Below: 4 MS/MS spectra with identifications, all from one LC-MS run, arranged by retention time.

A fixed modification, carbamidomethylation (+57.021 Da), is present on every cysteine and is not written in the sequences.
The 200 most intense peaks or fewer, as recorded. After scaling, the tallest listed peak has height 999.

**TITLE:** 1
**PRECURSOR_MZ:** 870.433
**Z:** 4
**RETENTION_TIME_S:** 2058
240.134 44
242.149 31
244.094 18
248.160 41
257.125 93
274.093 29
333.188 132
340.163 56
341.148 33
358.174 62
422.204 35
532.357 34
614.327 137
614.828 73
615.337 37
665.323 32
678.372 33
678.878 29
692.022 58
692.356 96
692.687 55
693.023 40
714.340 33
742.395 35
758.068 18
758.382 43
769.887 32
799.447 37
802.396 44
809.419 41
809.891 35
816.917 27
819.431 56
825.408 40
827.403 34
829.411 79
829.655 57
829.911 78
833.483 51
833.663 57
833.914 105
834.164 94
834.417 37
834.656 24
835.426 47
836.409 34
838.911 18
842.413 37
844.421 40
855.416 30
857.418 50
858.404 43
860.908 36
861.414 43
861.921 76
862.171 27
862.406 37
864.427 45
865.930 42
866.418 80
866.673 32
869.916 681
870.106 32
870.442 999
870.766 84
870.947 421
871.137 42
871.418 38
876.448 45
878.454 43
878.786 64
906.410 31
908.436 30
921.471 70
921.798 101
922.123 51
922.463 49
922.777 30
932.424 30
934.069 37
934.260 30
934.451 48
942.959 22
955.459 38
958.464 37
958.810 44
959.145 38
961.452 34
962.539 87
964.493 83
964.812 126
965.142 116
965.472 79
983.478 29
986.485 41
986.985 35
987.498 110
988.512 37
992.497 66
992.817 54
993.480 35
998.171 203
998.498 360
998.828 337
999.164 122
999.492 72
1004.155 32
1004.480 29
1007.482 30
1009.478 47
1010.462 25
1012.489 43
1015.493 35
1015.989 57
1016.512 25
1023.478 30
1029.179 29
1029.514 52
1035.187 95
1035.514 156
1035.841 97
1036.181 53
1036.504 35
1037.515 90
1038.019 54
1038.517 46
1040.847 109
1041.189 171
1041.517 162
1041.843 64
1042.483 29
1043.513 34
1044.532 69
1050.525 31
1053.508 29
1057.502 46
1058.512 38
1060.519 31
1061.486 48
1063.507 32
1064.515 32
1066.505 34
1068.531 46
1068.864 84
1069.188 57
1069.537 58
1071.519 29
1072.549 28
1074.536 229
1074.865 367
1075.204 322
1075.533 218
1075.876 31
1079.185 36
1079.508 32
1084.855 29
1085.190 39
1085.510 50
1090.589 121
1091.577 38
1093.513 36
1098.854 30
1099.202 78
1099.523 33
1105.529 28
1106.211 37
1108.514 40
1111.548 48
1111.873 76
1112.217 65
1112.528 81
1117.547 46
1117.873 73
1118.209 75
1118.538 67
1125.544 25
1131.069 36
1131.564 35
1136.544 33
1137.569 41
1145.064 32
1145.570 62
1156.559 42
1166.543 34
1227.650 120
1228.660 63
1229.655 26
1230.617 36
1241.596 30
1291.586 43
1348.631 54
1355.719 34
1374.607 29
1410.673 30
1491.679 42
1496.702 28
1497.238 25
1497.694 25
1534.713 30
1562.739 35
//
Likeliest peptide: GAQTQTEEEMTRYVQELQKHQETAEKTKR picked at isotope +1
How sure: 90%
PTMs: none
Molecular formula: C144H237N45O53S
Matched intensity: 31%
Protein: Follistatin-related protein 1 (FSTL1, Q12841)
Assignments:
| m/z | ion |
|---|---|
| 257.125 | b3 |
| 340.163 | b4-H2O |
| 341.148 | b4-NH3 |
| 358.174 | b4 |
| 532.357 | y4 |
| 614.327 | y10++ |
| 614.828 | y10++ 13C |
| 678.372 | y11++ |
| 678.878 | y11++ 13C |
| 742.395 | y12++ |
| 758.068 | y18+++ |
| 833.483 | y7 |
| 835.426 | y20+++ |
| 865.930 | precursor-NH3++++ |
| 878.454 | y21+++ |
| 878.786 | y21+++ 13C |
| 921.471 | y22+++ |
| 921.798 | y22+++ 13C |
| 932.424 | b16-H2O++ |
| 962.539 | y8 |
| 964.493 | y23+++ |
| 998.171 | y24+++ |
| 998.498 | y24+++ 13C |
| 998.828 | y24+++ 13C2 |
| 999.164 | y24+++ 13C3 |
| 1040.847 | y25+++ |
| 1041.189 | y25+++ 13C |
| 1041.517 | y25+++ 13C2 |
| 1041.843 | y25+++ 13C3 |
| 1074.536 | y26+++ |
| 1074.865 | y26+++ 13C |
| 1075.204 | y26+++ 13C2 |
| 1075.533 | y26+++ 13C3 |
| 1090.589 | y9 |
| 1117.547 | b19-NH3++ |
| 1227.650 | y10 |
| 1228.660 | y10 13C |
| 1229.655 | y10 13C2 |
| 1355.719 | y11 |

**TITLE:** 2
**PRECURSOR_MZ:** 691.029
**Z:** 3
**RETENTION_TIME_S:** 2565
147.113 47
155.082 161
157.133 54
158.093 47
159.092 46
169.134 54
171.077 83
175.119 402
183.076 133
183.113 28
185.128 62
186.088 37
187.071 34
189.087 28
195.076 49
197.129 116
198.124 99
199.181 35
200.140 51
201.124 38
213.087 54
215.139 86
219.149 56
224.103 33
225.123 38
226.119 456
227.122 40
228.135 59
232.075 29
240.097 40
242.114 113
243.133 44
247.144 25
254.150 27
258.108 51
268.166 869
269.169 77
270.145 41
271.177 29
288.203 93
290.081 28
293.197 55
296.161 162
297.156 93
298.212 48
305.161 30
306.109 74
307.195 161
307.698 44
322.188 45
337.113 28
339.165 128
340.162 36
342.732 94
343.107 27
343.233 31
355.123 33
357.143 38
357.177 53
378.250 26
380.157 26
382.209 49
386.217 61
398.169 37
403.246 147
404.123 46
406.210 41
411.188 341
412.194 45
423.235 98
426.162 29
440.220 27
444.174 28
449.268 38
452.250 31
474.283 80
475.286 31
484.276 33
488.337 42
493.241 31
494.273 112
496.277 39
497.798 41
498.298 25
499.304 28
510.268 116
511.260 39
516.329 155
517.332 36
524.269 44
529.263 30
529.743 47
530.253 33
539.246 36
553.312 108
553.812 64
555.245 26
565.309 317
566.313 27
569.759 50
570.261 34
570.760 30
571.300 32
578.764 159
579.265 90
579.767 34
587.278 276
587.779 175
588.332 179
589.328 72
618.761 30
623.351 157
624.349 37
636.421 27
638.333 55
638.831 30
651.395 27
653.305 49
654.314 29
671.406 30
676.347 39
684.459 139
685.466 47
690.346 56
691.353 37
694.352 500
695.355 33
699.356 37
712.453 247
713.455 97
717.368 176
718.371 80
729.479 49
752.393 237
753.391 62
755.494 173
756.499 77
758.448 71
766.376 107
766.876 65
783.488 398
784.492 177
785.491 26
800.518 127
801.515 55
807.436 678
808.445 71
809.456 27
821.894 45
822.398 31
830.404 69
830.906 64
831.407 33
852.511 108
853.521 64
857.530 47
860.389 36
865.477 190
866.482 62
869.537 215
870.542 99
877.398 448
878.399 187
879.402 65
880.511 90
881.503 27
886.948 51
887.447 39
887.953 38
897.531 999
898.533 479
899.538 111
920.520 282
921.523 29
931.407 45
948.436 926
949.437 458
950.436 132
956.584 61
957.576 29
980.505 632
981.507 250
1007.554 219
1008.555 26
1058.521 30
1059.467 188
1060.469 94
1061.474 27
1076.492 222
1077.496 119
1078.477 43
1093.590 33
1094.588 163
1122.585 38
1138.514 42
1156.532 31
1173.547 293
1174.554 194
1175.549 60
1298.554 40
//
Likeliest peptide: FVRLPVANPQACENWLR picked at isotope +1
How sure: 90%
PTMs: only the fixed ones
Molecular formula: C93H144N28O24S
Matched intensity: 51%
Protein: Complement C1r subcomponent (C1R, P00736)
Assignments:
| m/z | ion |
|---|---|
| 158.093 | y1-NH3 |
| 159.092 | immonium W |
| 175.119 | y1 |
| 219.149 | a2 |
| 247.144 | b2 |
| 268.166 | internal PVA |
| 269.169 | internal PVA 13C |
| 271.177 | y2-NH3 |
| 288.203 | y2 |
| 297.156 | internal PQA |
| 307.195 | b5++ |
| 307.698 | b5++ 13C |
| 340.162 | internal NPQ |
| 382.209 | internal PVAN |
| 386.217 | b3-NH3 |
| 403.246 | b3 |
| 404.123 | internal CEN |
| 449.268 | b8++ |
| 474.283 | y3 |
| 475.286 | y3 13C |
| 488.337 | a4 |
| 497.798 | b9++ |
| 498.298 | b9++ 13C |
| 499.304 | b4-NH3 |
| 516.329 | b4 |
| 517.332 | b4 13C |
| 529.743 | y8-H2O++ |
| 553.312 | b10-NH3++ |
| 553.812 | b10-NH3++ 13C |
| 571.300 | y4-NH3 |
| 578.764 | y9-NH3++ |
| 579.265 | y9-NH3++ 13C |
| 579.767 | y9-NH3++ 13C2 |
| 587.278 | y9++ |
| 587.779 | y9++ 13C |
| 684.459 | a6 |
| 685.466 | a6 13C |
| 699.356 | y5-H2O |
| 712.453 | b6 |
| 713.455 | b6 13C |
| 717.368 | y5 |
| 718.371 | y5 13C |
| 755.494 | a7 |
| 756.499 | a7 13C |
| 783.488 | b7 |
| 784.492 | b7 13C |
| 785.491 | b7 13C2 |
| 869.537 | a8 |
| 870.542 | a8 13C |
| 877.398 | y6 |
| 878.399 | y6 13C |
| 879.402 | y6 13C2 |
| 880.511 | b8-NH3 |
| 897.531 | b8 |
| 898.533 | b8 13C |
| 899.538 | b8 13C2 |
| 931.407 | y7-NH3 |
| 948.436 | y7 |
| 949.437 | y7 13C |
| 950.436 | y7 13C2 |
| 1059.467 | y8-NH3 |
| 1060.469 | y8-NH3 13C |
| 1061.474 | y8-NH3 13C2 |
| 1076.492 | y8 |
| 1077.496 | y8 13C |
| 1156.532 | y9-NH3 |
| 1173.547 | y9 |
| 1174.554 | y9 13C |
| 1175.549 | y9 13C2 |

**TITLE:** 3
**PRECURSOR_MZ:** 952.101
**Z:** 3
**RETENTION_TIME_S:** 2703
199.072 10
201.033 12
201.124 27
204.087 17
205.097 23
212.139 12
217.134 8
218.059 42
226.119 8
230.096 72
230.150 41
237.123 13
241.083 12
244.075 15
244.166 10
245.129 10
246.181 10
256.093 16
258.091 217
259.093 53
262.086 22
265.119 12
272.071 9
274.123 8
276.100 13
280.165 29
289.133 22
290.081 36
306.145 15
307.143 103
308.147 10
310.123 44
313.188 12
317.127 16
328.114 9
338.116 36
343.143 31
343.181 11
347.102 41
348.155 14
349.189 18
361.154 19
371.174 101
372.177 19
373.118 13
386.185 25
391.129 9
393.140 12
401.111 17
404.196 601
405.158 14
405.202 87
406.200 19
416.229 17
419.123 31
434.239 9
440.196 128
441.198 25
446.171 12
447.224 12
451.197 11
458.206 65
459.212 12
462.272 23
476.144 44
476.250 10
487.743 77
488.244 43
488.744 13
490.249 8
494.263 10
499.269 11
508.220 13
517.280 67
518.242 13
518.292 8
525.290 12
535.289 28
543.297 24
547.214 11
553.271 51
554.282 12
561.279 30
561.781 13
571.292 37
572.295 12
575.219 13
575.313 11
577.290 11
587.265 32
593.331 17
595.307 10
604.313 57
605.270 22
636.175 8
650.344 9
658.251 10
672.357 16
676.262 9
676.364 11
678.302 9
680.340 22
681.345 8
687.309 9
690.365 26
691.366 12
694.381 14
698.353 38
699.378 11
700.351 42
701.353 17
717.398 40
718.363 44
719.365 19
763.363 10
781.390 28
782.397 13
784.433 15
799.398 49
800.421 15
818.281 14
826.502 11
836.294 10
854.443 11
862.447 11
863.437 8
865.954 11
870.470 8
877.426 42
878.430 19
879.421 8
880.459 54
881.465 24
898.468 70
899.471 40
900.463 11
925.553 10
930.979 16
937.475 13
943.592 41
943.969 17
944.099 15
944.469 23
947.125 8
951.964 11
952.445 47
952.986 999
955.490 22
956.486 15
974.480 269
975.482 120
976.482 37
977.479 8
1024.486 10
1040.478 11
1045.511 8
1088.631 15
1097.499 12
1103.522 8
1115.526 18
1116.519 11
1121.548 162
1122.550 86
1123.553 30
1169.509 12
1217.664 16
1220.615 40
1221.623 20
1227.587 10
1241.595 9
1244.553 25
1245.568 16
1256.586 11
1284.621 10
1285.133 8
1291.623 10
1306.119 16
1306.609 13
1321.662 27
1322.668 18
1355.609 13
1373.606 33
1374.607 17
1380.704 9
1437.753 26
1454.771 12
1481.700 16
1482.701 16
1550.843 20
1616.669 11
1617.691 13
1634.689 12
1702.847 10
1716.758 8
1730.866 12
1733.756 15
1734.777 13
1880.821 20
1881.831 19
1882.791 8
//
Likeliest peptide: GFTKTYTVGCEECTVFPCLSIPCK
How sure: 99%
PTMs: only the fixed ones
Molecular formula: C124H192N30O39S4
Matched intensity: 60%
Protein: Metalloproteinase inhibitor 1 (TIMP1, P01033)
Assignments:
| m/z | ion |
|---|---|
| 201.124 | internal TV |
| 205.097 | b2 |
| 212.139 | internal TK-H2O |
| 217.134 | internal FP-CO |
| 218.059 | internal GC |
| 230.096 | internal PC-CO |
| 230.150 | internal TK |
| 237.123 | internal TY-CO |
| 241.083 | internal EE-H2O |
| 244.075 | internal CT-H2O |
| 245.129 | internal FP |
| 258.091 | internal PC |
| 259.093 | internal EE |
| 262.086 | internal CT |
| 265.119 | internal TY |
| 272.071 | internal CE-H2O |
| 274.123 | internal CL |
| 289.133 | y2-H2O |
| 290.081 | internal CE |
| 306.145 | b3 |
| 307.143 | y2 |
| 308.147 | y2 13C |
| 317.127 | internal VGC |
| 343.143 | internal CTV-H2O |
| 347.102 | internal GCE |
| 361.154 | internal CTV |
| 371.174 | internal PCL |
| 372.177 | internal PCL 13C |
| 373.118 | internal ECT-H2O |
| 386.185 | y3-H2O |
| 391.129 | internal ECT |
| 401.111 | internal CEE-H2O |
| 404.196 | y3 |
| 405.158 | internal FPC |
| 405.202 | y3 13C |
| 416.229 | b4-H2O |
| 419.123 | internal CEE |
| 434.239 | b4 |
| 446.171 | internal VGCE |
| 458.206 | internal PCLS |
| 459.212 | internal PCLS 13C |
| 476.144 | internal GCEE |
| 487.743 | y8++ |
| 488.244 | y8++ 13C |
| 488.744 | y8++ 13C2 |
| 494.263 | internal TKTY |
| 499.269 | y4-H2O |
| 508.220 | internal CTVF |
| 517.280 | y4 |
| 518.242 | internal FPCL |
| 535.289 | b5 |
| 561.279 | y9++ |
| 561.781 | y9++ 13C |
| 571.292 | internal PCLSI |
| 572.295 | internal PCLSI 13C |
| 604.313 | y5 |
| 678.302 | b12-H2O++ |
| 680.340 | b6-H2O |
| 681.345 | b6-H2O 13C |
| 687.309 | b12++ |
| 698.353 | b6 |
| 717.398 | y6 |
| 781.390 | b7-H2O |
| 782.397 | b7-H2O 13C |
| 799.398 | b7 |
| 870.470 | a8 |
| 877.426 | y7 |
| 878.430 | y7 13C |
| 880.459 | b8-H2O |
| 881.465 | b8-H2O 13C |
| 898.468 | b8 |
| 899.471 | b8 13C |
| 937.475 | b9-H2O |
| 955.490 | b9 |
| 956.486 | b9 13C |
| 974.480 | y8 |
| 975.482 | y8 13C |
| 976.482 | y8 13C2 |
| 977.479 | y8 13C3 |
| 1097.499 | b10-H2O |
| 1115.526 | b10 |
| 1121.548 | y9 |
| 1122.550 | y9 13C |
| 1123.553 | y9 13C2 |
| 1169.509 | b20++ |
| 1220.615 | y10 |
| 1221.623 | y10 13C |
| 1244.553 | b11 |
| 1321.662 | y11 |
| 1322.668 | y11 13C |
| 1373.606 | b12 |
| 1374.607 | b12 13C |
| 1481.700 | y12 |
| 1482.701 | y12 13C |
| 1616.669 | b14-H2O |
| 1634.689 | b14 |
| 1733.756 | b15 |
| 1880.821 | b16 |
| 1881.831 | b16 13C |
| 1882.791 | y15-NH3 |

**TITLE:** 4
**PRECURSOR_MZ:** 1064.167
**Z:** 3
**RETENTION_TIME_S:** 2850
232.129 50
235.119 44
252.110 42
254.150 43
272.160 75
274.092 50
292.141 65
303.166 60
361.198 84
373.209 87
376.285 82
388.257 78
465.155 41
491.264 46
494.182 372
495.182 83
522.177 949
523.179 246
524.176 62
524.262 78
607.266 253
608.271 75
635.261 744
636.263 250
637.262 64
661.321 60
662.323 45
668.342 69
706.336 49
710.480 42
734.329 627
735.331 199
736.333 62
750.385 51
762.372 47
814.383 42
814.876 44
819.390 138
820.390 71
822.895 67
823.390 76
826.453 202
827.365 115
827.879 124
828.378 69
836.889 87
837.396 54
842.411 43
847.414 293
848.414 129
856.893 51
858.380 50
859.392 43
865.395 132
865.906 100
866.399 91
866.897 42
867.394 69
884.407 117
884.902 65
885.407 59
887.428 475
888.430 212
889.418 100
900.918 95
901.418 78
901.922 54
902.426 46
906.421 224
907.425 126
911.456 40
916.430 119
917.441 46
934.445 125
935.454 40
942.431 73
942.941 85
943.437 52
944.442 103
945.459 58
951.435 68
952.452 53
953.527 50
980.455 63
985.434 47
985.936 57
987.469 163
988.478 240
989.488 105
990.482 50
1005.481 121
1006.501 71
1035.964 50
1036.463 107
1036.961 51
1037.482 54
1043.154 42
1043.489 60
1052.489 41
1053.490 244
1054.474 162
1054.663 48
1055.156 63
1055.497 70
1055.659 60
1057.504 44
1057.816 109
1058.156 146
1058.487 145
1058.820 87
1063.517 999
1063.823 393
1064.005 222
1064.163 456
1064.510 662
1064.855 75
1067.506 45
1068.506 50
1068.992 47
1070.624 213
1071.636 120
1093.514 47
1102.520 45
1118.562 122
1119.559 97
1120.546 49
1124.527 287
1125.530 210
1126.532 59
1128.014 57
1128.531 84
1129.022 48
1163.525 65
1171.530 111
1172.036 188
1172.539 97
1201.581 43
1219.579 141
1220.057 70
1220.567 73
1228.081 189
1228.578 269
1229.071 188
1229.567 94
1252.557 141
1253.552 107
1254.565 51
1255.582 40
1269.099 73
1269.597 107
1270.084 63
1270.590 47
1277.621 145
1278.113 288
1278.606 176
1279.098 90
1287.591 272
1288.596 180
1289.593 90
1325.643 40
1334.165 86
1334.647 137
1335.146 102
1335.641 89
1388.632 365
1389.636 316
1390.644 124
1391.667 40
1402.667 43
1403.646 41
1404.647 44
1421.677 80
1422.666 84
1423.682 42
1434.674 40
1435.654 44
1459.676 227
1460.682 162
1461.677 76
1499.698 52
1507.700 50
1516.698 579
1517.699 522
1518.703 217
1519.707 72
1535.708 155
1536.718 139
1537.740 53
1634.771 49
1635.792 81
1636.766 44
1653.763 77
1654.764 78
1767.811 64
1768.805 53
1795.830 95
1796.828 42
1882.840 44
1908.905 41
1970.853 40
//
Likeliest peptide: [+42.0106]-CSPHLVLSALTSDNHGATYAFSGTHYWR
How sure: 99%
PTMs: acetylation on the N-terminus
Molecular formula: C142H204N40O43S
Matched intensity: 36%
Protein: Hemopexin (HPX, P02790)
Assignments:
| m/z | ion |
|---|---|
| 254.150 | internal LSA-H2O |
| 272.160 | internal LSA |
| 361.198 | y2 |
| 373.209 | internal SALT |
| 524.262 | y3 |
| 661.321 | y4 |
| 662.323 | y4 13C |
| 762.372 | y5 |
| 819.390 | y6 |
| 820.390 | y6 13C |
| 884.407 | y15++ |
| 884.902 | y15++ 13C |
| 885.407 | y15++ 13C2 |
| 906.421 | y7 |
| 907.425 | y7 13C |
| 935.454 | y25+++ |
| 952.452 | b18++ |
| 985.434 | y17++ |
| 985.936 | y17++ 13C |
| 1035.964 | y18++ |
| 1036.463 | y8-NH3 |
| 1053.490 | y8 |
| 1064.163 | precursor+++ |
| 1124.527 | y9 |
| 1125.530 | y9 13C |
| 1126.532 | y9 13C2 |
| 1128.014 | y20++ |
| 1171.530 | y21++ |
| 1172.036 | y21++ 13C |
| 1172.539 | y21++ 13C2 |
| 1219.579 | y22-NH3++ |
| 1228.081 | y22++ |
| 1228.578 | y22++ 13C |
| 1229.071 | y22++ 13C2 |
| 1229.567 | y22++ 13C3 |
| 1269.099 | y23-NH3++ |
| 1269.597 | y23-NH3++ 13C |
| 1277.621 | y23++ |
| 1278.113 | y23++ 13C |
| 1278.606 | y23++ 13C2 |
| 1279.098 | y23++ 13C3 |
| 1287.591 | y10 |
| 1288.596 | y10 13C |
| 1289.593 | y10 13C2 |
| 1325.643 | y24-NH3++ |
| 1334.165 | y24++ |
| 1388.632 | y11 |
| 1389.636 | y11 13C |
| 1390.644 | y11 13C2 |
| 1402.667 | y25++ |
| 1459.676 | y12 |
| 1460.682 | y12 13C |
| 1461.677 | y12 13C2 |
| 1499.698 | y13-NH3 |
| 1516.698 | y13 |
| 1517.699 | y13 13C |
| 1518.703 | y13 13C2 |
| 1519.707 | y13 13C3 |
| 1537.740 | b14 |
| 1653.763 | y14 |
| 1654.764 | y14 13C |
| 1767.811 | y15 |
| 1768.805 | y15 13C |
| 1882.840 | y16 |

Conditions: Taxon: Homo sapiens. Experimental condition: strain: primary adipose-derived stem cells; medium: StemPro E8 serum- and albumin-free medium; time: 24 h preconditioning; method: nanoUPLC C18 reversed phase, Q Exactive Plus, positive mode, label-free. The proteins underwent trypsin digestion. Precursor fragmentation: HCD.